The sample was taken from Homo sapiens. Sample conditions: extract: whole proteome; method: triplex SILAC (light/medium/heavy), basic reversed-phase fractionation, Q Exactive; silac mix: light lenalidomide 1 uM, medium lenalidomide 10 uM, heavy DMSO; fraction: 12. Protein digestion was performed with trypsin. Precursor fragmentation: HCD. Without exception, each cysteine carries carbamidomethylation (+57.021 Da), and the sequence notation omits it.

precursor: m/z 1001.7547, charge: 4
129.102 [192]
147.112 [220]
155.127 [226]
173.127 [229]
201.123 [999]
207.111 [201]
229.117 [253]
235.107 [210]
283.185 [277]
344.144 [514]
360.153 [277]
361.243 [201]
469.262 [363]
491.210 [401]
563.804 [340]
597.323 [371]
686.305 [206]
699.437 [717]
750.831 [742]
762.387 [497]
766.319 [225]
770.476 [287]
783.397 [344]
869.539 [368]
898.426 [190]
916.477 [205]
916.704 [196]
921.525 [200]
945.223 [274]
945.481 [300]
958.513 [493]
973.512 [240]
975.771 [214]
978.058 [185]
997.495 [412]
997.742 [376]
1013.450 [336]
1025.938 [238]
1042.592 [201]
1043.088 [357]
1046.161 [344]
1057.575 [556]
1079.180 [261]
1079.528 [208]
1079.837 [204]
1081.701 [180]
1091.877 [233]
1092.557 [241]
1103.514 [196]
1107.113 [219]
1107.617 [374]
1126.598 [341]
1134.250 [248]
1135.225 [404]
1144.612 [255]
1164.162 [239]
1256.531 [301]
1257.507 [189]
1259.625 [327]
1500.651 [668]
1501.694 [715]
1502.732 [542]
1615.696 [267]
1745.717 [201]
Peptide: DIDFLKEEEHDCFLEEIMTKREDLVVAPAGITLK, probability 90%
Elemental formula: C177H283N43O58S2
Precursor mass error: -1.5 ppm
Cleavages seen: 16 of 33
Protein: Inosine-5'-monophosphate dehydrogenase 2 (IMPDH2, P12268)
Position in protein: 162-195
Taxon: Homo sapiens
Observed mass: 4002.990 Da
Stretches of unproven order: D1-I2, K6-D11, F13-L14, M18-D23, L24-V25, P28-I31, T32-L33
Peak labels: y1-H2O+ (129.102); y1+ (147.112); a2+ (201.123); b2+ (229.117); b3+ (344.144); y3+ (361.243); b4+ (491.210); b11++ (686.305); y7+ (699.437); b12++ (766.319); y8+ (770.476); y9+ (869.539); y17++ (921.525); y18++ (978.058); parent-NH3++++ (997.495); parent-NH3++++ M+1 (997.742); y19++ (1042.592); y19++ M+1 (1043.088); y11+ (1081.701); y20++ (1107.113); y20++ M+1 (1107.617); y29+++ (1134.250)